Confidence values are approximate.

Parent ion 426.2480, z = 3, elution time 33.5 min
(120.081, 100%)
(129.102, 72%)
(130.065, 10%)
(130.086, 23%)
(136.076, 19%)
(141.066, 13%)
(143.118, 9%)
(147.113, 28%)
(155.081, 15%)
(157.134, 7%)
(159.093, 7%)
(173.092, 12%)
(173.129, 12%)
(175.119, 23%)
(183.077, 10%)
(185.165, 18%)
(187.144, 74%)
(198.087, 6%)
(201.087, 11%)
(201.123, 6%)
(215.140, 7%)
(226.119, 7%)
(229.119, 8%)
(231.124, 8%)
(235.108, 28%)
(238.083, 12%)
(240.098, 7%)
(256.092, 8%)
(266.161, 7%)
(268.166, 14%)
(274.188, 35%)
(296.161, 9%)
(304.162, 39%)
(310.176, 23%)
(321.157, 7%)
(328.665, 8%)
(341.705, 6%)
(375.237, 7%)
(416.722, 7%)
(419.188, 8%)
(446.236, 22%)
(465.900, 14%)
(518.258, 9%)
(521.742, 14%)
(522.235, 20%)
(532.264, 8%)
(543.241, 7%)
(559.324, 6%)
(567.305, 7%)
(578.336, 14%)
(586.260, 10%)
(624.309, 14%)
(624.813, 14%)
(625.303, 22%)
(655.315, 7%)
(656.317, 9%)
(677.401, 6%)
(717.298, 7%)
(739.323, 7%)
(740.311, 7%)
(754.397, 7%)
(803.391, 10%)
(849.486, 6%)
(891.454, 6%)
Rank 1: GGTLVTAVAMKTK (good)
Modified residues: none; Elemental formula: C55H101N15O17S; Calculated mass: 1275.7221 Da; Precursor error: +0.1 ppm; Intensity explained: 16%; Cleavages seen: 4 of 12; Protein match: Complement component C9 (A0A8C4F532); Position in protein: 483-495; Species: Dicentrarchus labrax; Measured neutral mass: 1275.722 Da; Residues the ladder does not order: G1-V5, T6-A7, A9-T12
Ions assigned: 129.10: y1-H2O+ | 130.09: y1-NH3+ | 147.11: y1+ | 198.09: b3-H2O+ | 578.34: y5+ | 677.40: y6+ | 849.49: y8+

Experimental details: Material from Dicentrarchus labrax was analysed. The sample was digested using trypsin. MS instrument: Orbitrap Exploris 480.